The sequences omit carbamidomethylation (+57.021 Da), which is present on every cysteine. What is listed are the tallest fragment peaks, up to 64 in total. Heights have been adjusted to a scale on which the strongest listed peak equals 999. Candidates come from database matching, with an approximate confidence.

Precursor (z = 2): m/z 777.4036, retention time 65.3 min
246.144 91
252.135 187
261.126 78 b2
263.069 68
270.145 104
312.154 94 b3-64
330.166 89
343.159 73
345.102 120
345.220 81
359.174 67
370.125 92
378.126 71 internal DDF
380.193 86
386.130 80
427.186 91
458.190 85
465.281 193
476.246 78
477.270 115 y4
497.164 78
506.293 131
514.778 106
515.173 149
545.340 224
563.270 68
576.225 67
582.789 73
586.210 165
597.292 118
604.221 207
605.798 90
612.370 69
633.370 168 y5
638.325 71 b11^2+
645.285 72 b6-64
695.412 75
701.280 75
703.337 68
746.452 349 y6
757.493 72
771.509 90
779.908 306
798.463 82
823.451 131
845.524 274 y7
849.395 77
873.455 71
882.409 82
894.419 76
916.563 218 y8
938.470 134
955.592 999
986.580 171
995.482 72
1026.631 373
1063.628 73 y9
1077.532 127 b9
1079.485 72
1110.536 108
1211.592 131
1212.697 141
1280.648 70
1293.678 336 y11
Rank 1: LM[Oxidation]DDFAVLRPTIF
Conf.: 99%
Matched intensity: 24%; Cleavages seen: 8 of 12; Precursor neutral mass: 1552.793 Da

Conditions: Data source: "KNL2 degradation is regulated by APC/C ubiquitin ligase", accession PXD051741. The sample analysed here came from Arabidopsis thaliana. The sample: extract: IgG bead affinity purification, in-gel tryptic digest. Proteolysis was carried out with trypsin. Source instrument: maXis.